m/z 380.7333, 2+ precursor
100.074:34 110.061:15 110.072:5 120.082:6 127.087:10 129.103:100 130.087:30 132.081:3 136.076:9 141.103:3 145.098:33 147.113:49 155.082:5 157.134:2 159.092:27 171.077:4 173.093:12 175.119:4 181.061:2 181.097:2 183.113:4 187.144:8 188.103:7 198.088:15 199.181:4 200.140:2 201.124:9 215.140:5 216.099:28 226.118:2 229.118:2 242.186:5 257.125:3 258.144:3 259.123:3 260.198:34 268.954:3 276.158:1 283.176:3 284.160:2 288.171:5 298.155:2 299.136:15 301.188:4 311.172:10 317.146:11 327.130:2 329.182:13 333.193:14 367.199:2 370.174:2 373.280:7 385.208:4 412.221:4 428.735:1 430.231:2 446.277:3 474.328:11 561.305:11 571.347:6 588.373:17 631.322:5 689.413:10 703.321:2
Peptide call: ATNTILK
Est. probability: 98%
Competing matches: none found
Mods: none | Matched intensity: 56% | Bond coverage: 6 of 6 | Order taken from the database: none
Peak labels: 129.103 y(1)-H2O, 130.087 y(1)-NH3, 145.098 a(2), 147.113 y(1), 155.082 b(2)-H2O, 173.093 b(2), 242.186 y(2)-H2O, 260.198 y(2), 299.136 int TNT-H2O, 311.172 int NTI-H2O, 317.146 int TNT, 329.182 int NTI, 370.174 b(4)-H2O, 373.280 y(3), 430.231 int TNTI, 474.328 y(4), 571.347 y(5)-NH3, 588.373 y(5), 689.413 y(6)

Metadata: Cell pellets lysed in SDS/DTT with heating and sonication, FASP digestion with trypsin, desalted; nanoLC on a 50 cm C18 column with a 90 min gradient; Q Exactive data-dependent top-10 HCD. Conditions of this sample: material: cell pellet. Proteins were proteolysed with trypsin. Source instrument: Q Exactive.